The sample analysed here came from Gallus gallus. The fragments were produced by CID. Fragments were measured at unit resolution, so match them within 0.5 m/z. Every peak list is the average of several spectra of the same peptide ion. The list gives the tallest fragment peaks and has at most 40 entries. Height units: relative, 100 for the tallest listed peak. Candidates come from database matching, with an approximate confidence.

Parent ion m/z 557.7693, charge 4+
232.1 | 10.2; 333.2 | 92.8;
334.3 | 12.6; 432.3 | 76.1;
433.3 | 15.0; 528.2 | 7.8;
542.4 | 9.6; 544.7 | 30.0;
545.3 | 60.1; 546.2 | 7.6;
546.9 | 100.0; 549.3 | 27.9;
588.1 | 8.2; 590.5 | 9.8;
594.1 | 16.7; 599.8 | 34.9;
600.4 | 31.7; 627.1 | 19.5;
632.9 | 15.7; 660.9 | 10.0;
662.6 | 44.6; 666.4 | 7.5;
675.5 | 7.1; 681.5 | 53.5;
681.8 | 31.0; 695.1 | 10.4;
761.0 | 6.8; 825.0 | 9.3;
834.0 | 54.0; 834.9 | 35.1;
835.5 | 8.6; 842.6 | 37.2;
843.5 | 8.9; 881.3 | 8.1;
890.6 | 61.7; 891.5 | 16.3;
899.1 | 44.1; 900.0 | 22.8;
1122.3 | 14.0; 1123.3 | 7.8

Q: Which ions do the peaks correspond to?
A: 232.1 y2; 333.2 y3; 432.3 y4; 627.1 y11++; 600.4 y15+++; 662.6 y16+++; 681.5 y17+++; 899.1 b14++; 599.8 b14+++; 632.9 b15+++; 666.4 b16+++; 1122.3 b8-NH3; 842.6 y14++ or b13++; 433.3 y4 M+1; 1123.3 b8-NH3 M+1

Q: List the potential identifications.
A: WGWDC(cam)RDYKVSTELVTGR (secure)

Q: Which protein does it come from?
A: Vitellogenin-2 (VTG2, P02845), residues 1444 to 1461.

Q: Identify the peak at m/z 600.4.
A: The peak at m/z 600.4 is the ion y15+++, which here means the last 15 residues (DCRDYKVSTELVTGR), charge 3+.